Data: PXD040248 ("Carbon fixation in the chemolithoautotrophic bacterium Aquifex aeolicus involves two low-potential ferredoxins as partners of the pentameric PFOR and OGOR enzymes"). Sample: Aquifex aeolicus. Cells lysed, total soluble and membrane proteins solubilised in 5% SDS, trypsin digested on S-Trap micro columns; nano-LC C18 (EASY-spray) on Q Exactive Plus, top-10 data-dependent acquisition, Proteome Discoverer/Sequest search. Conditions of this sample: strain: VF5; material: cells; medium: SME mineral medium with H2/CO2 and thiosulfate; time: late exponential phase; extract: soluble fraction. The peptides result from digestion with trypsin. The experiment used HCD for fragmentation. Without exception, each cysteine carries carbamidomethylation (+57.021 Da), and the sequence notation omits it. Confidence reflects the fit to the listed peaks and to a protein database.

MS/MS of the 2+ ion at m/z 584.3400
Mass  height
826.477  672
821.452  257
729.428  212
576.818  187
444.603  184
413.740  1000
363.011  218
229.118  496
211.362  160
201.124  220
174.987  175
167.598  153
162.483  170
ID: EVLPPEVTKR (good)
Modified residues: none
Chemical formula: C52H90N14O16
Mass error: -0.4 ppm
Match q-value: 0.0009
Protein: Transketolase (tkt, O67642)
Residues: 623-632
Species: Aquifex aeolicus
Neutral mass: 1166.665 Da
Peak annotations: [(201.124, "a2"), (229.118, "b2"), (413.740, "y7²⁺"), (729.428, "y6"), (826.477, "y7")]